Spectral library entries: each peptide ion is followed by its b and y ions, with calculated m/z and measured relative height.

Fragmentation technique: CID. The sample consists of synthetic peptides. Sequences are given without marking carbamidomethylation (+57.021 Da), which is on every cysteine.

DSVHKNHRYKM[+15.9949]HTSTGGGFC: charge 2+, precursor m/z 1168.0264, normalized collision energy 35
pico 326.1169 intens. 1 y(2), pico 439.1936 intens. 3 b(4), pico 567.2885 intens. 11 b(5),
pico 598.2290 intens. 1 y(6), pico 685.2610 intens. 9 y(7), pico 775.3757 intens. 1 b(12)^2,
pico 786.3087 intens. 6 y(8), pico 818.3904 intens. 6 b(7), pico 825.8995 intens. 2 b(13)^2,
pico 884.8857 intens. 1 y(15)^2, pico 919.9394 intens. 4 b(15)^2, pico 923.3676 intens. 24 y(9),
pico 948.9332 intens. 16 y(16)^2, pico 974.4915 intens. 11 b(8), pico 976.9608 intens. 10 b(17)^2,
pico 1005.4716 intens. 6 b(18)^2, pico 1017.4627 intens. 15 y(17)^2, pico 1079.0057 intens. 100 b(19)^2,
pico 1110.5129 intens. 100 y(19)^2, pico 1137.5548 intens. 47 b(9), pico 1265.6498 intens. 22 b(10),
pico 1361.5613 intens. 4 y(12), pico 1412.6852 intens. 5 b(11), pico 1517.6624 intens. 6 y(13),
pico 1549.7441 intens. 6 b(12), pico 1650.7917 intens. 1 b(13), pico 1654.7213 intens. 5 y(14),
pico 1768.7643 intens. 7 y(15)

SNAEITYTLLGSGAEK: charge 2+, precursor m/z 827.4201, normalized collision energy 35
pico 273.1194 intens. 1 b(3), pico 276.1554 intens. 5 y(2), pico 347.1925 intens. 8 y(3),
pico 402.1619 intens. 11 b(4), pico 404.2140 intens. 16 y(4), pico 438.2453 intens. 3 y(9)^2,
pico 491.2460 intens. 21 y(5), pico 515.2460 intens. 14 b(5), pico 548.2675 intens. 100 y(6),
pico 570.3008 intens. 1 y(11)^2, pico 616.2937 intens. 16 b(6), pico 661.3515 intens. 44 y(7),
pico 691.3641 intens. 2 y(13)^2, pico 726.8827 intens. 19 y(14)^2, pico 774.4356 intens. 36 y(8),
pico 779.3570 intens. 14 b(7), pico 875.4833 intens. 55 y(9), pico 880.4047 intens. 9 b(8),
pico 993.4888 intens. 16 b(9), pico 1038.5466 intens. 45 y(10), pico 1106.5729 intens. 46 b(10),
pico 1139.5942 intens. 60 y(11), pico 1163.5942 intens. 19 b(11), pico 1250.6263 intens. 15 b(12),
pico 1252.6783 intens. 24 y(12), pico 1307.6478 intens. 3 b(13), pico 1378.6849 intens. 6 b(14),
pico 1381.7209 intens. 13 y(13), pico 1452.7581 intens. 9 y(14), pico 1507.7275 intens. 19 b(15)

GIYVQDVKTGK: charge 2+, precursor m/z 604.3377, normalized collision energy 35
pico 171.1128 intens. 1 b(2), pico 204.1343 intens. 3 y(2), pico 266.6763 intens. 1 y(5)^2,
pico 305.1819 intens. 15 y(3), pico 334.1761 intens. 35 b(3), pico 388.2191 intens. 7 y(7)^2,
pico 433.2445 intens. 23 b(4), pico 433.2769 intens. 23 y(4), pico 437.7533 intens. 10 y(8)^2,
pico 502.7742 intens. 1 b(9)^2, pico 519.2849 intens. 100 y(9)^2, pico 531.2849 intens. 1 b(10)^2,
pico 532.3453 intens. 21 y(5), pico 561.3031 intens. 4 b(5), pico 575.8270 intens. 3 y(10)^2,
pico 647.3723 intens. 32 y(6), pico 676.3301 intens. 7 b(6), pico 775.3985 intens. 64 b(7),
pico 775.4308 intens. 64 y(7), pico 874.4993 intens. 40 y(8), pico 903.4935 intens. 2 b(8),
pico 1004.5411 intens. 5 b(9), pico 1037.5626 intens. 18 y(9), pico 1061.5626 intens. 3 b(10)

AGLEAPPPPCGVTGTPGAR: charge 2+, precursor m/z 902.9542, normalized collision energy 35
pico 303.1775 intens. 1 y(3), pico 371.1925 intens. 1 b(4), pico 400.2303 intens. 2 y(4),
pico 408.2221 intens. 1 y(9)^2, pico 442.2296 intens. 3 b(5), pico 488.2375 intens. 1 y(10)^2,
pico 501.2780 intens. 1 y(5), pico 536.7639 intens. 1 y(11)^2, pico 539.2824 intens. 2 b(6),
pico 558.2994 intens. 1 y(6), pico 585.2902 intens. 6 y(12)^2, pico 633.8166 intens. 3 y(13)^2,
pico 636.3351 intens. 1 b(7), pico 659.3471 intens. 3 y(7), pico 682.3430 intens. 100 y(14)^2,
pico 717.8616 intens. 7 y(15)^2, pico 733.3879 intens. 1 b(8), pico 758.4155 intens. 1 y(8),
pico 782.3828 intens. 1 y(16)^2, pico 815.4370 intens. 1 y(9), pico 830.4407 intens. 1 b(9),
pico 838.9249 intens. 3 y(17)^2, pico 867.4356 intens. 1 y(18)^2, pico 975.4677 intens. 1 y(10),
pico 990.4713 intens. 1 b(10), pico 1047.4928 intens. 1 b(11), pico 1072.5204 intens. 1 y(11),
pico 1146.5612 intens. 2 b(12), pico 1169.5731 intens. 4 y(12), pico 1247.6089 intens. 1 b(13),
pico 1266.6260 intens. 9 y(13), pico 1304.6304 intens. 1 b(14), pico 1363.6787 intens. 18 y(14),
pico 1405.6780 intens. 3 b(15), pico 1434.7158 intens. 1 y(15), pico 1502.7308 intens. 1 b(16),
pico 1559.7522 intens. 1 b(17), pico 1630.7894 intens. 1 b(18)

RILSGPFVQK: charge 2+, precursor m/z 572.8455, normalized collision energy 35
pico 264.1686 intens. 1 b(5)^2, pico 270.1924 intens. 2 b(2), pico 275.1714 intens. 13 y(2),
pico 312.6950 intens. 8 b(6)^2, pico 338.1949 intens. 1 y(6)^2, pico 374.2398 intens. 10 y(3),
pico 381.7109 intens. 1 y(7)^2, pico 383.2765 intens. 8 b(3), pico 386.2292 intens. 10 b(7)^2,
pico 435.7634 intens. 9 b(8)^2, pico 438.2529 intens. 1 y(8)^2, pico 470.3085 intens. 16 b(4),
pico 499.7927 intens. 3 b(9)^2, pico 521.3082 intens. 2 y(4), pico 527.3300 intens. 24 b(5),
pico 618.3610 intens. 5 y(5), pico 624.3828 intens. 3 b(6), pico 675.3824 intens. 5 y(6),
pico 762.4145 intens. 7 y(7), pico 771.4512 intens. 76 b(7), pico 870.5196 intens. 100 b(8),
pico 875.4985 intens. 4 y(8), pico 988.5826 intens. 6 y(9), pico 998.5782 intens. 57 b(9)